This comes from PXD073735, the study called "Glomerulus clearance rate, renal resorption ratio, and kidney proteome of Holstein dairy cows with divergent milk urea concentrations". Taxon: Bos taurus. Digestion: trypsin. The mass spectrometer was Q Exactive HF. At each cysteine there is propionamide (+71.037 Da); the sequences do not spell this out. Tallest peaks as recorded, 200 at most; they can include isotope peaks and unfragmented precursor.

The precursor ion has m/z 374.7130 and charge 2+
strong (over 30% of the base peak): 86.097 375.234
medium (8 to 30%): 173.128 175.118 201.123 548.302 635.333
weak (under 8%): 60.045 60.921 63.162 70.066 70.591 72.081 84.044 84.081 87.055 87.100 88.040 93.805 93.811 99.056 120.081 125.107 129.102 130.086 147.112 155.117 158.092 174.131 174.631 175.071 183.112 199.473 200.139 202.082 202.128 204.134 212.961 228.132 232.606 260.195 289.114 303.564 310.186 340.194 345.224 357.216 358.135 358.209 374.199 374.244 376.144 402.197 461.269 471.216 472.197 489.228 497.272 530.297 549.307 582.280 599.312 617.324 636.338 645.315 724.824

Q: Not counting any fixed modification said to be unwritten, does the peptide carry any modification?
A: No, there is none to report.

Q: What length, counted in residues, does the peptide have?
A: It contains 7 residues.

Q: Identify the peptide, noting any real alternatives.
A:
1) LSSSNIK (confidence 0.95)

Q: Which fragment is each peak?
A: 60.045 imm. S | 84.081 imm. K-NH3 | 86.097 imm. L/I | 87.055 imm. N | 87.100 imm. L/I isotope | 129.102 y1-H2O | 130.086 y1-NH3 | 147.112 y1 | 173.128 a2 | 174.131 a2 isotope | 175.071 int SS | 183.112 b2-H2O | 200.139 int NI-CO | 201.123 b2 | 202.082 int SN | 202.128 b2 isotope | 228.132 int NI | 260.195 y2 | 289.114 int SSN | 376.144 int SSSN | 402.197 int SSNI | 461.269 y4 | 471.216 b5-H2O | 472.197 b5-NH3 | 489.228 b5 | 530.297 y5-H2O | 548.302 y5 | 549.307 y5 isotope | 617.324 y6-H2O | 635.333 y6 | 636.338 y6 isotope